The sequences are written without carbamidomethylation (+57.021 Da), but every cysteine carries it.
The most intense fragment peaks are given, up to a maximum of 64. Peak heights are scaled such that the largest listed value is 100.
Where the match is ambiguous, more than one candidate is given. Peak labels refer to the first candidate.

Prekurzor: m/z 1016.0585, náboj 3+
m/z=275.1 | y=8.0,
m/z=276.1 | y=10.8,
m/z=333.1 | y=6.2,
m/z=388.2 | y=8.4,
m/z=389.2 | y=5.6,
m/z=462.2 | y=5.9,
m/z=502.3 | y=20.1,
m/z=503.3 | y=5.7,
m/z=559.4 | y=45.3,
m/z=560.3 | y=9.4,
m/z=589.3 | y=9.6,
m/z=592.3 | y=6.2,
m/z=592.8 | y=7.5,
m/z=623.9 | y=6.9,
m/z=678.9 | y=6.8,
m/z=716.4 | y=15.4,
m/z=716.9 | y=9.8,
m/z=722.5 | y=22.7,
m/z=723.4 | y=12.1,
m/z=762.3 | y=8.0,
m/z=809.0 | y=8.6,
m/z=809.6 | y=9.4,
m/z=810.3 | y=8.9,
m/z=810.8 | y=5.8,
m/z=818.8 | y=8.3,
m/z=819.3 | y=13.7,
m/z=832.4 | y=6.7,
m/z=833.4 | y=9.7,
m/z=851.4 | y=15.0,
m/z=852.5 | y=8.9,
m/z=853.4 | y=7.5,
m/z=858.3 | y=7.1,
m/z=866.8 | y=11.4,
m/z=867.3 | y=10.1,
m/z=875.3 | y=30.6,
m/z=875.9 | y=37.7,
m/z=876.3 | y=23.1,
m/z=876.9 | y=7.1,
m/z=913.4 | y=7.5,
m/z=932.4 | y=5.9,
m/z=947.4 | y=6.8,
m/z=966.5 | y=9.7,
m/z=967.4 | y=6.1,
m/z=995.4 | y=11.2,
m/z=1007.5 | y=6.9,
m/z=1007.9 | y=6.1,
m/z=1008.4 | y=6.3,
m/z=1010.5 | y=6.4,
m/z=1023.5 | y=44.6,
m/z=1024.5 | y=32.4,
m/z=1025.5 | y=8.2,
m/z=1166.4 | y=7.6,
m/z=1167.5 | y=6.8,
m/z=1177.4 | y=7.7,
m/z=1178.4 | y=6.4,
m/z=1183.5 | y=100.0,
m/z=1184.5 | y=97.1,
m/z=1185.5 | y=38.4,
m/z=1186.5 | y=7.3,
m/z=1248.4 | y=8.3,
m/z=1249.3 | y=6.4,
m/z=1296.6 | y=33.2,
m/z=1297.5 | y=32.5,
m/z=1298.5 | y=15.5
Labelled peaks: 276.1: y2 +TR, 502.3: y4 +PE, 559.4: y5 +G, 722.5: y6 +Y, 851.4: y7 +E, 966.5: y8 +D, 1023.5: y9 +G, 1183.5: y10 +C, 592.3: y10(2+), 1296.6: y11 +I, 832.4: b8, 947.4: b9 +D, 1177.4: b11 +DD, 1248.4: b12 +A, 818.8: b15(2+) +NCN, 875.3: b16(2+) +L, 388.2: y3-NH3, 1166.4: y10-NH3, 589.3: b5 or b11(2+), 833.4: y14-H2O(2+) or y7-H2O, 503.3: y4 M+1, 560.3: y5 M+1, 723.4: y6 M+1, 852.5: y7 M+1, 967.4: y8 M+1, 1024.5: y9 M+1, 1167.5: y10-NH3 M+1, 1178.4: b11 M+1, 1249.3: b12 M+1, 1297.5: y11 M+1
Possible peptides: {"DKDDDGGEDDDANCNLICGDEYGPETR selected as M+1": "likely", "DKDDDGGEDDDAN(deam)CNLICGDEYGPETR": "unlikely", "DKDDDGGEDDDANCN(deam)LICGDEYGPETR": "unlikely"}
Protein: ATP-dependent RNA helicase A (DHX9, Q08211) | Protein's organism: Homo sapiens

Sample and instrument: Species of origin: Homo sapiens. The protease used was trypsin. Which instrument and fragmentation? Orbitrap Fusion Lumos and HCD. Expect fragment mass errors of up to 0.5 m/z.